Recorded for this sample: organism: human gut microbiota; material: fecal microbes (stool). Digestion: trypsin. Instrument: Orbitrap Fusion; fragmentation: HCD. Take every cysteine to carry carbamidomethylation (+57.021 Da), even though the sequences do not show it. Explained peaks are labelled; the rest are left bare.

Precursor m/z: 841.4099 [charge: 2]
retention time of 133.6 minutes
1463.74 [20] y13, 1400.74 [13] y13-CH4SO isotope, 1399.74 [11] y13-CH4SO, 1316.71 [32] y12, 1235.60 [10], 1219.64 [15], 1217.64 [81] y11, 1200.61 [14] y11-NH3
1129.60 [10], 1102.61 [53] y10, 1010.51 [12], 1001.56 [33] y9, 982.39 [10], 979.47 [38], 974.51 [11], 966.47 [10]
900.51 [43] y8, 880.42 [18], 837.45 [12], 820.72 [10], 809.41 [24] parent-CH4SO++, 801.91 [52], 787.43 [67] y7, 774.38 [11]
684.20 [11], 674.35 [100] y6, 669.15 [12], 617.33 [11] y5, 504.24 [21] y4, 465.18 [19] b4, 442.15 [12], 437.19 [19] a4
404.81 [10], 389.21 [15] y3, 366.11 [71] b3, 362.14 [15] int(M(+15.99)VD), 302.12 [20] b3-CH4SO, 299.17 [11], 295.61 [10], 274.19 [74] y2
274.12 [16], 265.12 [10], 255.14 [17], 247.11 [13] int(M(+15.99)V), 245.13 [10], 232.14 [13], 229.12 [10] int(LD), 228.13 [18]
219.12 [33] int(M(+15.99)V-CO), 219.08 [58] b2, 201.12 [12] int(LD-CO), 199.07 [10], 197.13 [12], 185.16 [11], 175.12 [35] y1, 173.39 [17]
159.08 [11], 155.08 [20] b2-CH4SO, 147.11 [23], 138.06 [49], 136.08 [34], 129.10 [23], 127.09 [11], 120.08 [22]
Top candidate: AM(+15.99)M(+15.99)VDTTILGLDDVR
Confidence in the match: 99%
Mods: oxidation on M2 and oxidation on M3
Backbone bonds with an ion: 13 of 14
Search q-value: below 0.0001
Residues the ladder does not order: A1-M2